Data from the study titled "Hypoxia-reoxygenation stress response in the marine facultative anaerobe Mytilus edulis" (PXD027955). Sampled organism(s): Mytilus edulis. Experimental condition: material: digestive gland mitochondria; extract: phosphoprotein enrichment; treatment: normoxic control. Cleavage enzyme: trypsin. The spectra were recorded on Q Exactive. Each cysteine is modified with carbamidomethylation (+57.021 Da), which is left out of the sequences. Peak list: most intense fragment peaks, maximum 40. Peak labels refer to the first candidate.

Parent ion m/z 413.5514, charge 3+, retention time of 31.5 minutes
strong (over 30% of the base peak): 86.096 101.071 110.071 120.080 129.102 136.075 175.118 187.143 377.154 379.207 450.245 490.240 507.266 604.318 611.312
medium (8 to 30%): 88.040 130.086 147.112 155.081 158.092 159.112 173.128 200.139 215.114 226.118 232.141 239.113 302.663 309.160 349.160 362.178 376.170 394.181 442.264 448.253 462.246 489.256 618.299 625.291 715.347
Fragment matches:
  175.118 y1
  232.141 y2
  379.207 y3
  450.245 y4
  604.318 y6
  302.663 y6++
  394.181 b3
  507.266 b4
  158.092 y1-NH3
  215.114 y2-NH3
  362.178 y3-NH3
  239.113 b2-H2O
  376.170 b3-H2O
  377.154 b3-NH3
  489.256 b4-H2O
  490.240 b4-NH3
  618.299 b5-NH3
  309.160 b5-H2O++
  715.347 b6-NH3
  101.071 a1
  155.081 internal-PG
  226.118 internal-QP
  86.096 imm(L/I)
  110.071 imm(H)
  120.080 imm(F)
What it could be: {"QQHLQPGAFGR": "secure"}
Modified residues: none
Chemical formula: C54H83N19O15
Calculated monoisotopic mass: 1237.6316 Da
Mass error: +0.6 ppm
Intensity explained: 68%
Bonds covered: 7 of 10
Protein match: Nucleoside diphosphate-linked moiety X motif 6 (MEDL_36515, A0A8S3SU93)
Measured neutral mass: 1237.632 Da
Order taken from the database: Q1-H3, P6-G7